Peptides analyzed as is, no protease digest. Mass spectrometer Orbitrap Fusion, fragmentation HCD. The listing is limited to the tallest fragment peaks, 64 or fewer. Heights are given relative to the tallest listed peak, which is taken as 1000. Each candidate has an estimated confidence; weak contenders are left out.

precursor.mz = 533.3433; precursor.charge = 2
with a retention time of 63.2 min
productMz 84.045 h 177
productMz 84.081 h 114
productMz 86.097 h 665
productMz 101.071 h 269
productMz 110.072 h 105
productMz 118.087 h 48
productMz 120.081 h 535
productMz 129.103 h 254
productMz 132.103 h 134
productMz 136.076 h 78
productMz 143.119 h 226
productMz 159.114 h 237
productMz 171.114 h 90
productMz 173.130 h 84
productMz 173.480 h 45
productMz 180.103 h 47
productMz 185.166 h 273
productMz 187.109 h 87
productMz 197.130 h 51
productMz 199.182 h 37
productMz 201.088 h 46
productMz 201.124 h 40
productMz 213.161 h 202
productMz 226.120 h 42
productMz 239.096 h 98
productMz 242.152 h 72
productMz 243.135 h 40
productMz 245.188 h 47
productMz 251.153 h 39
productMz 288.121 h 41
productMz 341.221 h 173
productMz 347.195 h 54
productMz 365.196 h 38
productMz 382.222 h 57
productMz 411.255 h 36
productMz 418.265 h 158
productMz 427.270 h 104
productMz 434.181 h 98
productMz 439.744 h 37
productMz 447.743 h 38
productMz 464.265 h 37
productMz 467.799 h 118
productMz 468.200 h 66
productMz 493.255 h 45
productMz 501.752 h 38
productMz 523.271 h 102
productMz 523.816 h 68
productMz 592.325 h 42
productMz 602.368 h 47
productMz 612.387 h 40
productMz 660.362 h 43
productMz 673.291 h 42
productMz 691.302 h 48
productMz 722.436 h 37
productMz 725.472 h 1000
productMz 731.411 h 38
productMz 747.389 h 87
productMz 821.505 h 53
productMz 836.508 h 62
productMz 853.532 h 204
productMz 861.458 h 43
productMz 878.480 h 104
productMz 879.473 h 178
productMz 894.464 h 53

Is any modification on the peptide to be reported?
Modifications to report: none.

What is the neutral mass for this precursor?
1064.672 Da; that is (m/z − 1.00728) times 2.

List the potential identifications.
VLQPQRVLL
Match probability: 99%

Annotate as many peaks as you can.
[(84.045, "imm(Q-17)"), (86.097, "imm(L/I)"), (101.071, "imm(Q)"), (132.103, "y1"), (185.166, "a2"), (213.161, "b2"), (226.120, "internal-QP"), (242.152, "internal-LQ"), (245.188, "y2"), (341.221, "b3"), (382.222, "internal-PQR"), (411.255, "b7^2+"), (427.270, "y7^2+"), (467.799, "b8^2+"), (722.436, "b6"), (725.472, "y6"), (821.505, "b7"), (836.508, "y7-17"), (853.532, "y7")]

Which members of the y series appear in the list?
y1, y2, y6 and y7.